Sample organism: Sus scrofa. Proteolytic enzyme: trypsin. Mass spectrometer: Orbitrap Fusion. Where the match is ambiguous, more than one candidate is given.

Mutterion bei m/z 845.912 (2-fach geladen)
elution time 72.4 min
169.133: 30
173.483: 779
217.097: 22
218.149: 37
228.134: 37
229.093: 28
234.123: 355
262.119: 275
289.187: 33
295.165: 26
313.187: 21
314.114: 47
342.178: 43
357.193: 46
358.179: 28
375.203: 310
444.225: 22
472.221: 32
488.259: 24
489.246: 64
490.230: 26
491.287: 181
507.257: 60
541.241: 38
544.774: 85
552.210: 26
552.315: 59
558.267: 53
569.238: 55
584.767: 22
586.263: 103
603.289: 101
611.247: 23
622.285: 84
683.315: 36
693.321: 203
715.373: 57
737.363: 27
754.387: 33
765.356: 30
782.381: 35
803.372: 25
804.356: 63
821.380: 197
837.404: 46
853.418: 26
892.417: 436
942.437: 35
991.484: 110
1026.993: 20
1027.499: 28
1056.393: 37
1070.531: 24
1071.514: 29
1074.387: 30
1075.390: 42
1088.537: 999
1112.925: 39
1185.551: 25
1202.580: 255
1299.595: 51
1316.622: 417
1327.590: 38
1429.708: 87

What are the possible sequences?
- NFINNPVAQADW[+31.9898]AAK	0.90

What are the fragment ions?
- 1088.54: y10
- 892.42: y8
- 1316.62: y12
- 234.12: a2
- 375.20: b3
- 262.12: b2
- 1202.58: y11
- 693.32: y6
- 821.38: y7
- 991.48: y9
- 586.26: b5-NH3
- 603.29: b5
- 1429.71: y13
- 544.77: y10++
- 622.29: y5
- 489.25: b4
- 804.36: y7-NH3
- 507.26: y4
- 1299.60: y12-NH3
- 357.19: b3-H2O
- 837.40: precursor-NH3++
- 342.18: internal-INN
- 218.15: y2
- 228.13: internal-IN
- 683.32: b6-NH3
- 782.38: b7-NH3
- 289.19: y3
- 472.22: b4-NH3
- 1071.51: y10-NH3
- 229.09: internal-NN
- 358.18: b3-NH3
- 853.42: b8-NH3
- 490.23: y4-NH3
- 803.37: y7-H2O
- 1185.55: y11-NH3
- 1070.53: y10-H2O

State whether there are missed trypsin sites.
Count: 0.